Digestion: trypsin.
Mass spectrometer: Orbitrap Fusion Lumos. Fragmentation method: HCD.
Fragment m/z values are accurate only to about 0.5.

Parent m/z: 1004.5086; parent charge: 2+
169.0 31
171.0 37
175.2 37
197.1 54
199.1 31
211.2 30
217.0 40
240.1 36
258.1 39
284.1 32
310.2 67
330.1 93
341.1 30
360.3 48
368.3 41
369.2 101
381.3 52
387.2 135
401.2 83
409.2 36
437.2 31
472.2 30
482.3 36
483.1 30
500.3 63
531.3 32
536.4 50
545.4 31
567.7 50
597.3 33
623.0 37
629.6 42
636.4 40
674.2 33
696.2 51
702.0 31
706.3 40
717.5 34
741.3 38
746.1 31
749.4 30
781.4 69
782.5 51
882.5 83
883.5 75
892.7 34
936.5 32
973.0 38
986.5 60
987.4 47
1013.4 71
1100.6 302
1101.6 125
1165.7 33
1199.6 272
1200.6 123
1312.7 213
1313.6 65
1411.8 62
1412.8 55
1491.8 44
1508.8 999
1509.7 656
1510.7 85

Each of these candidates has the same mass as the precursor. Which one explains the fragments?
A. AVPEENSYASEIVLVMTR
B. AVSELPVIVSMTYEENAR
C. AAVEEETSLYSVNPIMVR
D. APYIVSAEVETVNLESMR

Option B.

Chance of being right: 99%
Peak identities: 175.2 y1+, 360.3 y3+, 781.4 y6+, 882.5 y7+, 1013.4 y8+, 1100.6 y9+, 1199.6 y10+, 1312.7 y11+, 1411.8 y12+, 1508.8 y13+, 258.1 b3+, 387.2 b4+, 500.3 b5+, 597.3 b6+, 240.1 b3-H2O+, 369.2 b4-H2O+, 482.3 b5-H2O+, 1101.6 y9+ 13C, 1200.6 y10+ 13C, 1313.6 y11+ 13C, 1412.8 y12+ 13C, 1509.7 y13+ 13C